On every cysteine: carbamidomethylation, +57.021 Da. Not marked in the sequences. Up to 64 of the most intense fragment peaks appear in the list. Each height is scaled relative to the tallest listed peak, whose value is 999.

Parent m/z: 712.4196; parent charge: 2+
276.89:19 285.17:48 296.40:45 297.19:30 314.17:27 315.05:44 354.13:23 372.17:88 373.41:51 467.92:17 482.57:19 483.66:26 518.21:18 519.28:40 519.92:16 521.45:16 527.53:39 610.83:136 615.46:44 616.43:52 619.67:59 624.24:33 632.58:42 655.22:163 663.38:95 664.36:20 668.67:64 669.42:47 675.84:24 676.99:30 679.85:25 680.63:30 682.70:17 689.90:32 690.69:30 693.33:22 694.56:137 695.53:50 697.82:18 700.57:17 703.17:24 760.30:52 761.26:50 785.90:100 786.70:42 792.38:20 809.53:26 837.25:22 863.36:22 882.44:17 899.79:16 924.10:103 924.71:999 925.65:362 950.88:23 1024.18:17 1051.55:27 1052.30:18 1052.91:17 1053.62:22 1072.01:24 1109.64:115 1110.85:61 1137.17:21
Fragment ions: 615.46 is y5+, 924.71 is y8+ +PLV, 1109.64 is y10+ +GK, 655.22 is y12++ +AQ, 315.05 is b3+ +DAQ, 372.17 is b4+ +G, 1051.55 is b10+, 354.13 is b4-H2O+, 693.33 is b7-NH3+, 792.38 is b8-NH3+, 610.83 is y11-H2O++ or y11-NH3++, 925.65 is y8+ isotope
Candidates, best first:
* DAQGKPLVLEVVR [0.99]
Formula: C63H110N18O19
Calculated mass: 1422.8195 Da
Mass error: +3.6 ppm
Matched intensity: 52%
Bond coverage: 6 of 12
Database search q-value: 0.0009

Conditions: Sample details: organism: Thraustochytrium sp; strain: ATCC 26185; material: cells; treatment: NaCl 0 g/L. Proteins were cut into peptides with trypsin. MS2 fragmentation method: CID. Expect fragment mass errors of up to 0.5 m/z.